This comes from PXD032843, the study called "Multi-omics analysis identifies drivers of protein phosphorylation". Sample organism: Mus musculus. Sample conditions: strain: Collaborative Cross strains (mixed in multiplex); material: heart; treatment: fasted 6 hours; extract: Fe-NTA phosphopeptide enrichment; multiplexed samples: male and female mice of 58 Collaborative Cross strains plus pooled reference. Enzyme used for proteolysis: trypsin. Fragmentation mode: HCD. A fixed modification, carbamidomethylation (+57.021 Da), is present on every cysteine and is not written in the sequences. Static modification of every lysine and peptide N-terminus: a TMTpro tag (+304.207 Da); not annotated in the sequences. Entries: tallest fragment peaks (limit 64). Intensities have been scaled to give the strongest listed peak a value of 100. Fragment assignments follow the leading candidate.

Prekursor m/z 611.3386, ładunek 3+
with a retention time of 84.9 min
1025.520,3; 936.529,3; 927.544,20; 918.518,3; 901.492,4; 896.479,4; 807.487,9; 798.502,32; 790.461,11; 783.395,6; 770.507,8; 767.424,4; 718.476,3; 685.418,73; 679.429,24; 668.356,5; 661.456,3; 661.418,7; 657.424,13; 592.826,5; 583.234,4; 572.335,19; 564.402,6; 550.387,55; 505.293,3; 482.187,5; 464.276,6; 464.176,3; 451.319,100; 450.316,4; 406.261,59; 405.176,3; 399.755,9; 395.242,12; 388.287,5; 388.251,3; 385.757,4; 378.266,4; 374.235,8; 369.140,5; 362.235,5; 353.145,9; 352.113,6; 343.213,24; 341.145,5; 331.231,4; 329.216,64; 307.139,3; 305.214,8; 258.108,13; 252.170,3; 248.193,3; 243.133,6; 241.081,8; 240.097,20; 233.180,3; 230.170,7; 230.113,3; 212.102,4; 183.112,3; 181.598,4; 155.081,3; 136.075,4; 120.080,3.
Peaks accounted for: y1 +K (451.32), y2 +V (550.39), y3 +E (679.43), y4 +Q (807.49), y5 +E (936.53), b1 +T (406.26), b4 +PS[Phospho]L (783.40), b5 +L (896.48), b6 +E (1025.52), y3-H2O (661.42), y4-NH3 (790.46), y4-H2O++ (395.24), y5-H2O (918.52), b3-H3PO4 (572.34), b4-H3PO4 (685.42), b5-H3PO4 (798.50), b6-H3PO4 (927.54), a1 (378.27), int. EQ-CO (230.11), int. EQ-H2O (240.10), int. LE (243.13), int. EQ (258.11), intact tag (305.21)
Match: TPS[Phospho]LLEQEVK
Chance of being right: 98%
PTMs: phosphorylation on S3
Formula: C66[13C]14H137N14[15N]4O27P
Calculated monoisotopic mass: 1830.9989 Da
Error: -2.7 ppm
Matched intensity: 64%
Bond coverage: 7 of 9
Taxon: Mus musculus
Measured neutral mass: 1830.994 Da
Residues the ladder does not order: P2-L4